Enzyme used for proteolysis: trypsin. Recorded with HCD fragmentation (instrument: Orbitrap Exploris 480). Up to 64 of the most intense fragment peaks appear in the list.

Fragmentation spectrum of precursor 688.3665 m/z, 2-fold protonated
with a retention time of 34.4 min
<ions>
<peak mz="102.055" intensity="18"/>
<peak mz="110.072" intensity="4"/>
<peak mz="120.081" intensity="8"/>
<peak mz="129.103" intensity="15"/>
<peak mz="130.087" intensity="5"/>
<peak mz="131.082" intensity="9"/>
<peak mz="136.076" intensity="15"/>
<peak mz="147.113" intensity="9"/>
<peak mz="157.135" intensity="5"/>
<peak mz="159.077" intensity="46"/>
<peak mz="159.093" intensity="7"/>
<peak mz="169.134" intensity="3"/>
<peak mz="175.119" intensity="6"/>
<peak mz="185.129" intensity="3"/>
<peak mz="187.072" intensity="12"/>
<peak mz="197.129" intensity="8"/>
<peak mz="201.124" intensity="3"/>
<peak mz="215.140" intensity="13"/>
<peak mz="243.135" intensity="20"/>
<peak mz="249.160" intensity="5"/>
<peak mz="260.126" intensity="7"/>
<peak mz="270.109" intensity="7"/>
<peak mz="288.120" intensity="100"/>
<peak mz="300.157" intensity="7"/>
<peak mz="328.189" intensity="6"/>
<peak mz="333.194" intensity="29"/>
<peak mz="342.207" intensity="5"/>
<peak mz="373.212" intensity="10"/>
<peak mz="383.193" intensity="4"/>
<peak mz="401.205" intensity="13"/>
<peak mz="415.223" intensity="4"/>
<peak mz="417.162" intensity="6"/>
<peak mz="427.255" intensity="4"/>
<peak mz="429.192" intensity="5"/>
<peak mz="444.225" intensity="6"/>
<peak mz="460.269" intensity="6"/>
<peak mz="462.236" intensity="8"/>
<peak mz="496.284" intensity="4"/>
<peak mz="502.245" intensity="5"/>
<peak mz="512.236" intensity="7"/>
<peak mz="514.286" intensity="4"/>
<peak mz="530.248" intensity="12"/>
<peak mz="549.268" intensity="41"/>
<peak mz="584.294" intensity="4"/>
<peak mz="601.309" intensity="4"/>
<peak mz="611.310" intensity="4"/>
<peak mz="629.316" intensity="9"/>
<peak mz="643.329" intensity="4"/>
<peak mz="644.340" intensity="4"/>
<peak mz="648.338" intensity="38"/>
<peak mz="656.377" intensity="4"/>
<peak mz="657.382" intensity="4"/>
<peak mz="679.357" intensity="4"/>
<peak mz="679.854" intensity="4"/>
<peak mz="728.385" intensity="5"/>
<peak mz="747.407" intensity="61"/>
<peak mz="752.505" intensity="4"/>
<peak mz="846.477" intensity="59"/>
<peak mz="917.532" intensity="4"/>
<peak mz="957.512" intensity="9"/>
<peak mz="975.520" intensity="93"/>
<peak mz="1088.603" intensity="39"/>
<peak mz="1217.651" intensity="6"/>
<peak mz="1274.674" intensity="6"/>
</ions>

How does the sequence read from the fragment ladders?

Precursor: m/z 688.3665; charge: 2+; neutral mass: 1374.718 Da.

y series | from C-terminus | start H2O + H+ (19.018):
y1 147.113: +128.095 = K
y2 333.194: +186.081 = W
y3 462.236: +129.042 = E
y4 549.268: +87.032 = S
y5 648.338: +99.070 = V
y6 747.407: +99.069 = V
y7 846.477: +99.070 = V
y8 975.520: +129.043 = E
y9 1088.603: +113.083 = L/I
y10 1217.651: +129.048 = E
y11 1274.674: +57.023 = G
From the last y ion to the intact peptide (MH+): 101.05 = T

Series: b; read from: N-terminus; start: a proton (1.007):
b2 159.077: +158.070 = perhaps A + S, or G + T (order unknown)
b3 288.120: +129.043 = E
b4 401.205: +113.085 = L/I
b5 530.248: +129.043 = E
b6 629.316: +99.068 = V
b7 728.385: +99.069 = V

For the matched peptide, TGEIEVVVSEWK, the calculated mass is 1374.703 Da. Caveat: nothing in these steps tells L from I.

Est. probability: 99%
Fragment ions: {"imm(E)": 102.055, "y1-H2O": 129.103, "y1-NH3": 130.087, "a2": 131.082, "y1": 147.113, "b2": 159.077, "imm(W)": 159.093, "int. GE": 187.072, "int. EI-CO": 215.140, "int. EI": 243.135, "a3": 260.126, "b3-H2O": 270.109, "b3": 288.120, "int. GEI": 300.157, "int. EVV": 328.189, "y2": 333.194, "int. IEV": 342.207, "a4": 373.212, "b4-H2O": 383.193, "b4": 401.205, "int. VVSE": 415.223, "int. EVVV": 427.255, "y3-H2O": 444.225, "y3": 462.236, "b5-H2O": 512.236, "b5": 530.248, "y4": 549.268, "b6-H2O": 611.310, "b6": 629.316, "y5": 648.338, "p-H2O++": 679.357, "p-NH3++": 679.854, "b7": 728.385, "y6": 747.407, "y7": 846.477, "y8-H2O": 957.512, "y8": 975.520, "y9": 1088.603, "y10": 1217.651, "y11": 1274.674}